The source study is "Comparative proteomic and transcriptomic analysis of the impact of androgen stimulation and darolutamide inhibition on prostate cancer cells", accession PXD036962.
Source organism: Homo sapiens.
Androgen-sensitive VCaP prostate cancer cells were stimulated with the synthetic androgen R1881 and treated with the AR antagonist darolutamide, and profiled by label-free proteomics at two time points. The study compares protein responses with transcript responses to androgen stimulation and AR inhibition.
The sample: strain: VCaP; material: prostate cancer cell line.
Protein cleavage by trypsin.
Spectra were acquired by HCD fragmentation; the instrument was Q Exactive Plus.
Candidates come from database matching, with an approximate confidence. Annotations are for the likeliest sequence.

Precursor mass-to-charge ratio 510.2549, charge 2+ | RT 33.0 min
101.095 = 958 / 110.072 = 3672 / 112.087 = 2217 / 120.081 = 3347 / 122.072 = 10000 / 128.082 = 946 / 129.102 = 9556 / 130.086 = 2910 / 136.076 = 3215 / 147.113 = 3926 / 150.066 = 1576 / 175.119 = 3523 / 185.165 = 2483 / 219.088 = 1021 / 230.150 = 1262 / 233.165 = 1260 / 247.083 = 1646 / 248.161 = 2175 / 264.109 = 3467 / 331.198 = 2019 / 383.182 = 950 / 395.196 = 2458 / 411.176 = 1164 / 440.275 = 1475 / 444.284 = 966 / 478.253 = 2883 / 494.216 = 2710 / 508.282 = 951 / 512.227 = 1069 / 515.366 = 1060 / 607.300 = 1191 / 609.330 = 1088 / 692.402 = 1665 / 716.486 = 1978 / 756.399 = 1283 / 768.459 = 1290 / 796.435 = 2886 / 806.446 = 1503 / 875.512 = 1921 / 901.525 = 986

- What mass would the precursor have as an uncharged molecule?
  Evaluating 2 × (m/z − 1.00728) gives 1018.495 Da.

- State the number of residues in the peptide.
  The peptide has 8 residues.

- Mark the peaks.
  y1 (147.113) | y2 (248.161) | y3 (395.196) | y4 (508.282) | b4 (512.227) | y1-H2O (129.102) | y1-NH3 (130.086) | y2-H2O (230.150) | y3-CH4SO (331.198) | y4-CH4SO (444.284) | b4-H2O (494.216) | b5-H2O (607.300) | prec-CH4SO²⁺ (478.253) | immonium H (110.072)

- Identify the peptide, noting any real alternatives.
  KMDHLM[+15.9949]TK
Probability correct: 99%